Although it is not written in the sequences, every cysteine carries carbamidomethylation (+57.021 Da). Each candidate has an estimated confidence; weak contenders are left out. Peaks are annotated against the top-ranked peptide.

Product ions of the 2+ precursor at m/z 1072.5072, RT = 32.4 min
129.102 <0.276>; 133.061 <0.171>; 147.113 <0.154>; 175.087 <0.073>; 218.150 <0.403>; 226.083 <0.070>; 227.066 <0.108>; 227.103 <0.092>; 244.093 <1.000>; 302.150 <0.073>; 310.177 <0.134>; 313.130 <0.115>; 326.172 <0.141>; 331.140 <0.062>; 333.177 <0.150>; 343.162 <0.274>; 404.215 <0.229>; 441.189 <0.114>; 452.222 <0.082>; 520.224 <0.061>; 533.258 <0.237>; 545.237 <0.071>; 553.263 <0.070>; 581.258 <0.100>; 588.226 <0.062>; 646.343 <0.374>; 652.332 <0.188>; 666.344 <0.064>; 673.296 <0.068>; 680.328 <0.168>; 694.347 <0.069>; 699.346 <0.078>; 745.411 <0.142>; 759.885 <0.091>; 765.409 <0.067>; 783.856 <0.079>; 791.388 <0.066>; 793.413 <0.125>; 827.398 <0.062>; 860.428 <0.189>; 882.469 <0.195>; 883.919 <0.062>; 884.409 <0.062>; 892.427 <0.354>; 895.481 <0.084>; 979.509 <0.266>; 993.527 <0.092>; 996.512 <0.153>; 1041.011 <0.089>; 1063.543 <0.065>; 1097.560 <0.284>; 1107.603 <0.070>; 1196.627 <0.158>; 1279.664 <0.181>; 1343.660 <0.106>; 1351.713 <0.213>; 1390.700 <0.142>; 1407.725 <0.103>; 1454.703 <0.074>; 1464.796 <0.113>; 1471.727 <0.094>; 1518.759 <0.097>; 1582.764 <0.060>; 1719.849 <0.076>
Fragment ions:
147.113: y1 +K
218.150: y2 +A
333.177: y3 +D
404.215: y4 +A
533.258: y5 +E
646.343: y6 +L
745.411: y7 +V
882.469: y8 +H
996.512: y9 +N
1097.560: y10 +T
1196.627: y11 +V
1343.660: y12 +M(+15.99)
1471.727: y13 +Q
244.093: b2 +DQ
343.162: b3 +V
545.237: b4 +W(+15.99)
673.296: b5 +Q
129.102: y1-H2O
1279.664: y12-CH4SO
1407.725: y13-CH4SO
1454.703: y13-NH3
1582.764: y14-NH3
791.388: y14-H2O++
892.427: y15-H2O++
226.083: b2-H2O
227.066: b2-NH3
302.150: VW(+15.99) internal
331.140: W(+15.99)Q internal
452.222: VTNH internal
Call: DQVW(+15.99)QQM(+15.99)VTNHVLEADAK
How sure: 0.90
PTMs: oxidation on W4 and oxidation on M7; Intensity explained: 60%; Bonds covered: 16 of 17; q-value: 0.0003; Order not shown by the fragments: D1-Q2

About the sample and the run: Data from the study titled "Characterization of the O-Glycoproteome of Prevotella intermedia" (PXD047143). The sample under study is from Prevotella intermedia ATCC 25611 = DSM 20706. Recorded for this sample: strain: ATCC 25611. Proteolysis was carried out with trypsin. The peptides were measured on Orbitrap Fusion Lumos.